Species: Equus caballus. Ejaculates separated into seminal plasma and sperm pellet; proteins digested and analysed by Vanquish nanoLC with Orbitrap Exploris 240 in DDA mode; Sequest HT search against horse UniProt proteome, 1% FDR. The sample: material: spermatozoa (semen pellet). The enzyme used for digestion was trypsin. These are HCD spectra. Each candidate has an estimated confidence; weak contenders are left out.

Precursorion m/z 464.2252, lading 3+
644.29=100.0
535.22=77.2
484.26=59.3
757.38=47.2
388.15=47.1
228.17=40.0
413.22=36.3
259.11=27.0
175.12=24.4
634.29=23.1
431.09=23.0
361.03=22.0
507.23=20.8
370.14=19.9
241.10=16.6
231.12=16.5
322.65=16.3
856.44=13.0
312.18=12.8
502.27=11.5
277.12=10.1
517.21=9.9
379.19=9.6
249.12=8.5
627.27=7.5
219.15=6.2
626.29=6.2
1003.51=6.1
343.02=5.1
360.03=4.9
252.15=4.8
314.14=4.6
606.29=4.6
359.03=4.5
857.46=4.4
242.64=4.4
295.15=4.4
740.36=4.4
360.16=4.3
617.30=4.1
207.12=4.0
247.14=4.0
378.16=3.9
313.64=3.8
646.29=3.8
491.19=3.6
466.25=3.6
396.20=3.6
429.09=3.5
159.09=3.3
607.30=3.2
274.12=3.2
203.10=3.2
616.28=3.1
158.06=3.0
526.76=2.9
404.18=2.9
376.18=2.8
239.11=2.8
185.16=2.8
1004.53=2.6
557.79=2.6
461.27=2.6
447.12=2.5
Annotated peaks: b(1)+ 158.06, y(1)+ 175.12, y(3)++ 207.12, internal-FV-CO 219.15, a(2)+ 231.12, internal-TH 239.11, b(2)-H2O+ 241.10, y(4)++ 242.64, internal-FV 247.14, internal-EF-CO 249.12, b(2)+ 259.11, internal-LC(cam) 274.12, internal-EF 277.12, y(2)-NH3+ 295.15, y(2)+ 312.18, y(5)-H2O++ 313.64, y(5)-NH3++ 314.14, y(5)++ 322.65, a(3)+ 360.16, b(3)-H2O+ 370.14, internal-EFV 376.18, internal-TEF 378.16, y(6)++ 379.19, b(3)+ 388.15, y(3)-NH3+ 396.20, y(3)+ 413.22, y(4)-H2O+ 466.25, y(4)+ 484.26, a(4)+ 507.23, b(4)-H2O+ 517.21, b(4)+ 535.22, b(5)-H2O+ 616.28, y(10)++ 617.30, y(5)-H2O+ 626.29, y(5)-NH3+ 627.27, b(5)+ 634.29, y(5)+ 644.29, y(6)+ 757.38, y(7)+ 856.44, y(8)+ 1003.51
Best candidate: (+26)-MTEFVLC(cam)ATHR, good
Mass error: +0.3 ppm
Share of listed intensity explained: 80%
Bonds covered: 10 of 10
Neutral mass: 1389.654 Da
Order not fixed by the main ion series: none